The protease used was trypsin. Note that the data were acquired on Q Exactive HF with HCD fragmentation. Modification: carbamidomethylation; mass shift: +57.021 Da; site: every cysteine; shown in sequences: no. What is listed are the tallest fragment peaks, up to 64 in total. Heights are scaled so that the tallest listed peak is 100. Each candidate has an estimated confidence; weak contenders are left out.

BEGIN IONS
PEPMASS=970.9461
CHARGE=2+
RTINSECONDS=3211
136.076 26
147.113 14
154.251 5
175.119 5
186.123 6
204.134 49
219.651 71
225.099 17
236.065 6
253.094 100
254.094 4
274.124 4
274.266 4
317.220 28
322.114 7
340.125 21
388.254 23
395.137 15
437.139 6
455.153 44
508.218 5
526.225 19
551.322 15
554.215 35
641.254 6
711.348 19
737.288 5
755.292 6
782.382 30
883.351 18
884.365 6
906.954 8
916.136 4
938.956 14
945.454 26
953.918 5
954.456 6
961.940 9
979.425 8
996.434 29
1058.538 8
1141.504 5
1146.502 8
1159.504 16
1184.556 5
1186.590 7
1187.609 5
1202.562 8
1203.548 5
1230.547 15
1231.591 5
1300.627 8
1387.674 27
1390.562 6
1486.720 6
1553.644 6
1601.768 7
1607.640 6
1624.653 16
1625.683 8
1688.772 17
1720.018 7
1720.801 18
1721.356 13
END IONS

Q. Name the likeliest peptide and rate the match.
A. DHSDVSNQLYACYAIGK (very high, 99%)

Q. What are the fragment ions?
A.
m/z 136.076: imm. Y
m/z 147.113: y(1)
m/z 186.123: y(2)-H2O
m/z 204.134: y(2)
m/z 225.099: a(2)
m/z 253.094: b(2)
m/z 317.220: y(3)
m/z 322.114: b(3)-H2O
m/z 340.125: b(3)
m/z 388.254: y(4)
m/z 395.137: internal-YAC
m/z 437.139: b(4)-H2O
m/z 455.153: b(4)
m/z 526.225: a(5)
m/z 551.322: y(5)
m/z 554.215: b(5)
m/z 641.254: b(6)
m/z 711.348: y(6)
m/z 737.288: b(7)-H2O
m/z 755.292: b(7)
m/z 782.382: y(7)
m/z 883.351: b(8)
m/z 945.454: y(8)
m/z 961.940: precursor-H2O++
m/z 979.425: b(9)-NH3
m/z 996.434: b(9)
m/z 1058.538: y(9)
m/z 1141.504: b(10)-H2O
m/z 1159.504: b(10)
m/z 1186.590: y(10)
m/z 1230.547: b(11)
m/z 1300.627: y(11)
m/z 1387.674: y(12)
m/z 1390.562: b(12)
m/z 1486.720: y(13)
m/z 1553.644: b(13)
m/z 1601.768: y(14)
m/z 1607.640: b(14)-NH3
m/z 1624.653: b(14)
m/z 1688.772: y(15)